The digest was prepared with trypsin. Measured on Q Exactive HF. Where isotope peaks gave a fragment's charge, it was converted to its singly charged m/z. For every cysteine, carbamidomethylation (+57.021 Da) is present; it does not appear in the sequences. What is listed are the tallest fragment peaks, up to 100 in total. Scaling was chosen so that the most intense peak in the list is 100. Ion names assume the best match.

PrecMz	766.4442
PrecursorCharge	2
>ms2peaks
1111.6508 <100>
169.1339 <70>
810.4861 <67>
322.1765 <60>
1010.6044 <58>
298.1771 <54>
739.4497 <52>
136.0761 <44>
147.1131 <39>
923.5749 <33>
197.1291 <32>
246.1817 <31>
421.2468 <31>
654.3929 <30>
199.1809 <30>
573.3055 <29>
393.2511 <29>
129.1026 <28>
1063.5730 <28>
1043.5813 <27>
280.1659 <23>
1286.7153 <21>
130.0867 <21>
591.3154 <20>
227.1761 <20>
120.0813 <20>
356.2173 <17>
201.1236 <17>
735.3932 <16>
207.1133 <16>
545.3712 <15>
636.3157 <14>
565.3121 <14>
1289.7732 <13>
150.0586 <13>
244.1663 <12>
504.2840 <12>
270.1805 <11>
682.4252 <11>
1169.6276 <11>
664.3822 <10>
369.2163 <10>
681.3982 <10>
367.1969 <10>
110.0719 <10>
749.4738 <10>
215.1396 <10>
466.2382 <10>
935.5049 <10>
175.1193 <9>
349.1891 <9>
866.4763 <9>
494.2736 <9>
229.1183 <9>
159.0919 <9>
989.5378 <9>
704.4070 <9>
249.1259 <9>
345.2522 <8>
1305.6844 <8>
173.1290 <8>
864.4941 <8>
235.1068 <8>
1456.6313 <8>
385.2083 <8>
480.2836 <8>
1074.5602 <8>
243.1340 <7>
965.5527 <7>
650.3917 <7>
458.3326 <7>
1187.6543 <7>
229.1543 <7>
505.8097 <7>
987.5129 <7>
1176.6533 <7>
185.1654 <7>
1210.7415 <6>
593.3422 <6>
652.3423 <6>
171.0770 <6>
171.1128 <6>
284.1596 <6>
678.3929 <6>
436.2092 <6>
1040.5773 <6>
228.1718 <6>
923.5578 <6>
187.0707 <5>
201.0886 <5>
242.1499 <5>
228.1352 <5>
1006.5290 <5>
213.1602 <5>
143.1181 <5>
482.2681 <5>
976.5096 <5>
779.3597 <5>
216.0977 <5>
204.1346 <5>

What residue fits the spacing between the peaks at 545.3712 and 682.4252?
With a residue mass of 137.0589, histidine (H) matches the gap of 137.0540.

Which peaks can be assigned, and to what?
147.1131 y1
246.1817 y2
345.2522 y3
458.3326 y4
545.3712 y5
682.4252 y6
739.4497 y7
810.4861 y8
923.5749 y9
1010.6044 y10
505.8097 y10++
1111.6508 y11
654.3929 y13++
322.1765 b3
421.2468 b4
987.5129 b10
494.2736 b10++
1074.5602 b11
1187.6543 b12
1286.7153 b13
129.1026 y1-H2O
130.0867 y1-NH3
228.1718 y2-H2O
229.1543 y2-NH3
1289.7732 y13-H2O
207.1133 b2-H2O
504.2840 b5-H2O
591.3154 b6-H2O
704.4070 b7-H2O
1169.6276 b12-H2O
197.1291 a2
393.2511 a4
173.1290 VT-CO internal
185.1654 LV-CO internal
201.1236 VT internal
213.1602 LV internal
242.1499 LAG internal
280.1659 PVT-H2O internal
298.1771 PVT internal
385.2083 PVTS internal
110.0719 immonium H

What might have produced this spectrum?
[-17.0265]-QLPVTSLAGHSLVVK
Confidence: 0.99

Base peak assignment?
m/z 1111.6508 is due to y11, that is, the last 11 residues (TSLAGHSLVVK), charge 1+.

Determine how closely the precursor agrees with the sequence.
We calculate m/z 766.4458, so the error is -2.0 ppm.

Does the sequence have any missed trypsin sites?
None present.